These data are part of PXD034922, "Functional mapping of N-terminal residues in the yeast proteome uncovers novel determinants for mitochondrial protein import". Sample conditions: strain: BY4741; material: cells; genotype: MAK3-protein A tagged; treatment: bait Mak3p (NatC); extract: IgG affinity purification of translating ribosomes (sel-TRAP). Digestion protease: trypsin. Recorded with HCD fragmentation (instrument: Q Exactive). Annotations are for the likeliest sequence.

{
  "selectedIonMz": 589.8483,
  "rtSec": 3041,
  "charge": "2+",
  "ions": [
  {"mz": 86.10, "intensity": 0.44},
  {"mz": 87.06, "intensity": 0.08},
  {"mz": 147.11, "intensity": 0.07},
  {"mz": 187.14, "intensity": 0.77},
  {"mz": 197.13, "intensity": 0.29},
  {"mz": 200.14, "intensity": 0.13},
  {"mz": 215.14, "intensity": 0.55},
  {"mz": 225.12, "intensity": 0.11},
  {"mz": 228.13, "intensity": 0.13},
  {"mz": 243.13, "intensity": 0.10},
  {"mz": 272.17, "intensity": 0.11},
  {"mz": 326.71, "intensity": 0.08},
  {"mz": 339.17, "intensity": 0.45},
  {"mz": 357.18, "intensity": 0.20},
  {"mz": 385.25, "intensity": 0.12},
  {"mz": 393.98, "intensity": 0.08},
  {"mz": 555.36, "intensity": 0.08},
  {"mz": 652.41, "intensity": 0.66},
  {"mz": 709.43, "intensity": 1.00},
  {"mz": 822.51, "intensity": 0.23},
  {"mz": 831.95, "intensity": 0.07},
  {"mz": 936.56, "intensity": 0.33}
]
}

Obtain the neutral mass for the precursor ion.
Evaluating 2 × (m/z − 1.00728) gives 1177.682 Da.

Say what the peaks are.
mz,ion
86.10,imm L/I
87.06,imm N
200.14,int. IN-CO
215.14,a2
225.12,b2-H2O
228.13,int. IN
243.13,b2
272.17,y2
326.71,y6++
339.17,b3-H2O
357.18,b3
385.25,y3
555.36,y5
652.41,y6
709.43,y7
822.51,y8
936.56,y9

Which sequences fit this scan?
EINLGPGILPR (very strong, 99%)

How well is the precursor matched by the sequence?
Calculation gives m/z 589.8482, hence an error of +0.1 ppm.

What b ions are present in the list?
b2 and b3.